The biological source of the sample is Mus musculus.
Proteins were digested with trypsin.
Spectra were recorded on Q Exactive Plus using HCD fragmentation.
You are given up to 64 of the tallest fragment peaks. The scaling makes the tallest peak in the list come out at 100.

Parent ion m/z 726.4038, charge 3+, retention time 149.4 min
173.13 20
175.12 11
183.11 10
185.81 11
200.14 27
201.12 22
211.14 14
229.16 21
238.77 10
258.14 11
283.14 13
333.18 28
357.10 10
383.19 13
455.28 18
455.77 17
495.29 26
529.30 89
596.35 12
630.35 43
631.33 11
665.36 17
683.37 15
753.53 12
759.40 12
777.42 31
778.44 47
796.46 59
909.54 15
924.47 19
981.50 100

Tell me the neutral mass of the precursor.
Mass (neutral) 2176.190 Da, computed as (m/z − 1.00728) × 3.

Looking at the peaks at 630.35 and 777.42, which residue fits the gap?
Subtraction gives 147.07, which matches the residue mass of phenylalanine (F) (147.07).

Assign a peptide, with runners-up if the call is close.
TPGQVLSLISSLGFFTPVGEK
Estimated probability: 98%

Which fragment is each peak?
333.18: y3
529.30: y5
630.35: y6
777.42: y7
981.50: y9
596.35: b6
683.37: b7
796.46: b8
909.54: b9
258.14: y2-H2O
759.40: y7-H2O
665.36: b7-H2O
778.44: b8-H2O
173.13: int(LS-CO)
183.11: int(LS-H2O)
201.12: int(LS)
283.14: int(PGQ)
383.19: int(PVGE)
495.29: int(PGQVL)